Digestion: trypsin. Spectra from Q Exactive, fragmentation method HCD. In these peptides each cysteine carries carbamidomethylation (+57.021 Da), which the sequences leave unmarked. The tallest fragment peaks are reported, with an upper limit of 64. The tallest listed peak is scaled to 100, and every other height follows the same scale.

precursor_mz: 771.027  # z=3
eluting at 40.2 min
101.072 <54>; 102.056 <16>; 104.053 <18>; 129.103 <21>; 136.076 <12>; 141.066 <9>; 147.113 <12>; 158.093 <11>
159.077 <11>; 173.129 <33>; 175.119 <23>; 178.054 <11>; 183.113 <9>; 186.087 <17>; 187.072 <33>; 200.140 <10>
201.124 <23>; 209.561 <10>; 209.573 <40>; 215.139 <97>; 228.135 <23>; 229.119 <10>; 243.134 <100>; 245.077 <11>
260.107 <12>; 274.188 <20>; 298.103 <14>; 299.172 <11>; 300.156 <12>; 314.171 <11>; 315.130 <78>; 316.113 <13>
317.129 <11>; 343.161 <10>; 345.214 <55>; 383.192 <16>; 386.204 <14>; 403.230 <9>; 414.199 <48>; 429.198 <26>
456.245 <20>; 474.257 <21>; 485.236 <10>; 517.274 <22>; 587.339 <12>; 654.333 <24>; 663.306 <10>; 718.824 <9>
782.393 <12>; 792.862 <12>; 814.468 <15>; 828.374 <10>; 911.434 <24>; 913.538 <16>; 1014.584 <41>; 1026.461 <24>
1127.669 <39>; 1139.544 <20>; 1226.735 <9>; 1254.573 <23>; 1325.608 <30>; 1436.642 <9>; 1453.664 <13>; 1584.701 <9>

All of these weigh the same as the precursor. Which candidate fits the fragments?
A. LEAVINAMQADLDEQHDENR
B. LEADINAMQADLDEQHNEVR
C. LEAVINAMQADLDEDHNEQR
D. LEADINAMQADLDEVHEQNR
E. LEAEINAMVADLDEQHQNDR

Pick B, LEADINAMQADLDEQHNEVR.

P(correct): 99%
Explained peaks:
- imm. Q, 101.072
- imm. E, 102.056
- imm. M, 104.053
- y(1)-NH3, 158.093
- internal-AD-CO, 159.077
- y(1), 175.119
- internal-NA, 186.087
- internal-AD, 187.072
- internal-IN-CO, 200.140
- internal-DI-CO, 201.124
- a(2), 215.139
- internal-IN, 228.135
- internal-DI, 229.119
- b(2), 243.134
- internal-DE, 245.077
- internal-MQ, 260.107
- y(2), 274.188
- internal-EAD-H2O, 298.103
- internal-INA, 299.172
- internal-ADI, 300.156
- b(3), 314.171
- internal-QAD, 315.130
- internal-EAD, 316.113
- internal-NAM, 317.129
- internal-DIN, 343.161
- y(3)-NH3, 386.204
- y(3), 403.230
- internal-ADIN, 414.199
- b(4), 429.198
- y(4), 517.274
- y(5), 654.333
- y(11)²⁺, 663.306
- y(12)-NH3²⁺, 718.824
- y(6), 782.393
- y(13)²⁺, 792.862
- y(14)²⁺, 828.374
- y(7), 911.434
- y(8), 1026.461
- y(9), 1139.544
- y(10), 1254.573
- y(11), 1325.608
- y(12)-NH3, 1436.642
- y(12), 1453.664
- y(13), 1584.701